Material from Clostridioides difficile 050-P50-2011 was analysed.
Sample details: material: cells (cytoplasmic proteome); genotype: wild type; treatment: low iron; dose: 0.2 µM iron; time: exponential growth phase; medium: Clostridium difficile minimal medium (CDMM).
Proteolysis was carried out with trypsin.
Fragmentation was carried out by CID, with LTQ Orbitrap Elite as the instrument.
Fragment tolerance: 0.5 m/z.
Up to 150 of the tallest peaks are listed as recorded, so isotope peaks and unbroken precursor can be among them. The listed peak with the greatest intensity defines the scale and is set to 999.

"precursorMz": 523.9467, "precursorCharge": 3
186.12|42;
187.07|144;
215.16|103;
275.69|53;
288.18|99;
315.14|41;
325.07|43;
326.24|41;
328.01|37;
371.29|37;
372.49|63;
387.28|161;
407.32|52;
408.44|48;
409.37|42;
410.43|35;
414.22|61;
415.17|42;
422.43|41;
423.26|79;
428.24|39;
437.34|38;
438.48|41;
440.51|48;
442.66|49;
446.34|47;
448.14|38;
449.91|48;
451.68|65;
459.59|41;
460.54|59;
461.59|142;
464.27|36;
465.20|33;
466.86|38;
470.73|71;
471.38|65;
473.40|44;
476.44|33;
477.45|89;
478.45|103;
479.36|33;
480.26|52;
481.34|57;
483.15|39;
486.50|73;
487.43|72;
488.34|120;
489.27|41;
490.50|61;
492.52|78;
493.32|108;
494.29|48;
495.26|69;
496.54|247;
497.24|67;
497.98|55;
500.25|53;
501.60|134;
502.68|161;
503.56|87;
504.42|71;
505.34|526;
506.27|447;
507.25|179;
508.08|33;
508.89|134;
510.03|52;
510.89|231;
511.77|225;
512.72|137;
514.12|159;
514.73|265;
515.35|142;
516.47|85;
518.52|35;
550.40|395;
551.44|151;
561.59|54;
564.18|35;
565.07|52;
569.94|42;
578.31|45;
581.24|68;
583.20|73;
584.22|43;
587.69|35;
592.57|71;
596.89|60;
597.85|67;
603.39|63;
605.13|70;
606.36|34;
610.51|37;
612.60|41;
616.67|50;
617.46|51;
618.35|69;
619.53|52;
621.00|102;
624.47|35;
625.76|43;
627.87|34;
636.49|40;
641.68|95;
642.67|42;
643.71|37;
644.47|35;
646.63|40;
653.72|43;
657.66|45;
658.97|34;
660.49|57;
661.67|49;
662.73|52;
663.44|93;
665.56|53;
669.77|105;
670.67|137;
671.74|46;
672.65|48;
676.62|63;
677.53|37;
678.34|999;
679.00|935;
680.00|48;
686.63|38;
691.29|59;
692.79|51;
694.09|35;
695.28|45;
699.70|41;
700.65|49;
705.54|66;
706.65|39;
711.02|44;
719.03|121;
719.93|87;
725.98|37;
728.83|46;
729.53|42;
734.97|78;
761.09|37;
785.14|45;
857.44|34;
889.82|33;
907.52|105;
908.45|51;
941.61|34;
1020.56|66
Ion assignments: 288.18 [y2 +LR], 387.28 [y3 +V], 550.40 [y4 +Y], 663.44 [y5 +L], 941.61 [y7 +DY], 621.00 [y10 2+ +NGK], 678.34 [y11 2+ +D], 215.16 [b2 +TL], 907.52 [b8], 1020.56 [b9 +L], 510.89 [b9 2+], 641.68 [b11 2+ +YV], 187.07 [a2], 551.44 [y4 M+1], 908.45 [b8 M+1]
Proposed sequence: TLDNGKDYLYVLR 0.99
Precursor error: -1.0 ppm
Bonds covered: 7 of 12
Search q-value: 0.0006